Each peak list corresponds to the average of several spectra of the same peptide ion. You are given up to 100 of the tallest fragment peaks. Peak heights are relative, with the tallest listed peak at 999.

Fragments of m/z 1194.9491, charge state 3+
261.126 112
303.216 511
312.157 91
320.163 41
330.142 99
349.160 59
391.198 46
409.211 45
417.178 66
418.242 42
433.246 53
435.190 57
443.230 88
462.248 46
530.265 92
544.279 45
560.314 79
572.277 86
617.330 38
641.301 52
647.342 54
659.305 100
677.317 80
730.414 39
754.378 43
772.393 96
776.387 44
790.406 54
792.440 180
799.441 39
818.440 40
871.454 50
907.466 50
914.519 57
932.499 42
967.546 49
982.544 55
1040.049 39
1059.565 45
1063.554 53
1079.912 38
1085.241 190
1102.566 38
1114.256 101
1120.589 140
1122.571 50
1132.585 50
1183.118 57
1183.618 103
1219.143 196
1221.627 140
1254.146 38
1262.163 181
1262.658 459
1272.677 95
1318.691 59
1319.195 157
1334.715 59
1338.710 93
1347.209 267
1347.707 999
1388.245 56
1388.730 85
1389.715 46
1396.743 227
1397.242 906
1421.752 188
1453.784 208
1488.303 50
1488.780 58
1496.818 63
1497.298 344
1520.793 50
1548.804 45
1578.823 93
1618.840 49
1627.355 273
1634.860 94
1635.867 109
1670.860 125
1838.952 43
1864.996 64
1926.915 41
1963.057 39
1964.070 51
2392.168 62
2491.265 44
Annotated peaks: 303.216: y2 +KR, 418.242: y3 +D, 792.440: y6 +NLF, 907.466: y7 +D, 1063.554: y9 +GV, 1120.589: y10 +G, 1221.627: y11 +T, 1334.715: y12 +L, 1421.752: y13 +S, 1520.793: y14 +V, 1635.867: y15 +N[+0.9840], 818.440: y15++, 1864.996: y17 +TK, 1964.070: y18 +V, 982.544: y18++, 1040.049: y19++ +D, 1183.618: y21++ +TW, 1219.143: y22++ +A, 1262.658: y23++ +S, 1319.195: y24++ +L, 1347.707: y25++ +G, 1397.242: y26++ +V, 1453.784: y27++ +I, 1497.298: y28++ +S, 1578.823: y29++ +Y, 1627.355: y30++ +P, 1085.241: y30+++, 1670.860: y31++ +S, 1114.256: y31+++, 677.317: b6, 790.406: b7 +I, 1059.565: b10 +VGL, 1318.691: b13 +SAT, 1338.710: b26++, 1102.566: y10-H2O, 1618.840: y15-NH3, 1254.146: y23-NH3++, 1388.245: y26-H2O++, 1388.730: y26-NH3++, 1488.303: y28-H2O++, 1488.780: y28-NH3++, 312.157: b3-H2O, 409.211: b4-H2O, 572.277: b5-H2O, 659.305: b6-H2O, 772.393: b7-H2O, 871.454: b8-H2O, 261.126: internal PY, 391.198: internal FDK, 435.190: internal SPYS, 560.314: internal PYSIV, 617.330: internal PYSIVG
Assignment: EISPYSIVGLSATWDVTKN[+0.9840]VSLTGGVDNLFDKR (99%)
Modifications: deamidation on N19; Formula: C160H252N40O53; Theoretical neutral mass: 3581.8253 Da; Cleavages seen: 26 of 32; Protein's organism: Escherichia coli

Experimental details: Material from Escherichia coli was analysed. These are HCD spectra.